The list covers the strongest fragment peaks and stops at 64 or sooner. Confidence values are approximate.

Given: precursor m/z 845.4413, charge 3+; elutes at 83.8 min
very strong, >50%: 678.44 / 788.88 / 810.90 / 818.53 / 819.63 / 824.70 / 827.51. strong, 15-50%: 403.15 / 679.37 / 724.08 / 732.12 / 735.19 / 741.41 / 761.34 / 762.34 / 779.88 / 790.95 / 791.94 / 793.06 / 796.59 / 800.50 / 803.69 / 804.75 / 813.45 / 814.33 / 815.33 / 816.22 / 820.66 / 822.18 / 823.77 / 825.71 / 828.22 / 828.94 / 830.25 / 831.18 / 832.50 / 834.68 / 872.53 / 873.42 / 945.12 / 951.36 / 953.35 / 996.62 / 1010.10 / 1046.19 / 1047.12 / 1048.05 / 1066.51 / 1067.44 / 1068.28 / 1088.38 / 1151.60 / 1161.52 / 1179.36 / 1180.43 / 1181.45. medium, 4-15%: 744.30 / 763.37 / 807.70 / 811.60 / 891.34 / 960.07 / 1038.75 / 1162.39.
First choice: (cam)-GVNLPNAEVDLPGLSEQDLLDLR
Estimated probability: 30%
Observed mass: 2533.302 Da
Marked peaks: y3 = 403.15 | y6 = 744.30 | y7 = 872.53 | y9 = 1088.38 | y12++ = 678.44 | y13++ = 735.19 | b9 = 951.36 | b14++ = 724.08 | b19++ = 1010.10 | b10 or b20++ = 1066.51 | y21++ or b11-H2O = 1161.52

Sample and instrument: Sample details: material: liver. The proteins were cleaved with trypsin. The spectra were recorded with CID fragmentation. Fragment tolerance: 0.5 m/z.